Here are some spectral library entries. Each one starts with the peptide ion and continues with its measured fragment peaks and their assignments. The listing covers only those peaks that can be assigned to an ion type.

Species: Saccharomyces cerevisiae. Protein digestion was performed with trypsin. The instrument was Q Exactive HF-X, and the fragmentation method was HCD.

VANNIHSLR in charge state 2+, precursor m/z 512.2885
72.0814 , 100 (imm. V)
86.0970 , 9 (imm. L/I)
87.0558 , 22 (imm. N)
110.0713 , 13 (imm. H)
143.1179 , 65 (a2)
171.1125 , 56 (b2)
175.1190 , 35 (y1)
186.0874 , 10 (internal AN)
225.0978 , 5 (internal HS)
229.0936 , 19 (internal NN)
256.6509 , 11 (y4 2+)
285.1558 , 11 (b3)
288.2022 , 9 (y2)
313.1908 , 5 (y5 2+)
370.2133 , 18 (y6 2+)
371.2033 , 7 (a4)
375.2382 , 54 (y3)
382.1685 , 6 (b4-NH3)
399.1977 , 18 (b4)
418.7234 , 26 (y7-NH3 2+)
427.2352 , 60 (y7 2+)
453.7505 , 5 (y8-H2O 2+)
454.2433 , 22 (y8-NH3 2+)
462.7540 , 66 (y8 2+)
494.2817 , 9 (y4-H2O)
495.2671 , 19 (y4-NH3)
503.2811 , 8 (parent-H2O 2+)
503.7753 , 33 (parent-NH3 2+)
625.3778 , 46 (y5)
739.4203 , 40 (y6)
836.4423 , 10 (y7-NH3)
853.4637 , 62 (y7)
907.4713 , 8 (y8-NH3)
924.5005 , 31 (y8)
Assignment confidence: confident, 99%

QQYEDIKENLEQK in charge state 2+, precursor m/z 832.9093
129.1026 , 12 (y1-H2O)
130.0876 , 6 (y1-NH3)
136.0757 , 27 (imm. Y)
147.1125 , 12 (y1)
239.1145 , 11 (b2-H2O)
240.0977 , 29 (b2-NH3)
257.1244 , 23 (b2)
257.1599 , 13 (y2-H2O)
258.1449 , 16 (y2-NH3)
275.1707 , 21 (y2)
293.1125 , 9 (internal YE)
386.2043 , 11 (y3-H2O)
402.1725 , 5 (b3-H2O)
403.1594 , 16 (b3-NH3)
404.2162 , 7 (y3)
408.1409 , 13 (internal YED)
485.2727 , 4 (internal IKEN)
501.2855 , 7 (y8 2+)
532.1981 , 5 (b4-NH3)
614.3120 , 9 (y5-NH3)
631.3430 , 9 (y5)
646.2444 , 13 (b5-H2O)
647.2331 , 14 (b5-NH3)
704.8480 , 9 (y11 2+)
705.3457 , 10 (y11 2+ M+1)
759.3214 , 7 (b6-H2O)
760.3828 , 22 (y6)
823.9073 , 68 (parent-H2O 2+)
824.4012 , 100 (parent-NH3 2+)
888.4787 , 18 (y7)
1001.5719 , 20 (y8)
1116.5895 , 15 (y9)
1245.6204 , 11 (y10)
1372.6289 , 10 (b11-H2O)
1408.7075 , 22 (y11)
Assignment confidence: confident, 99%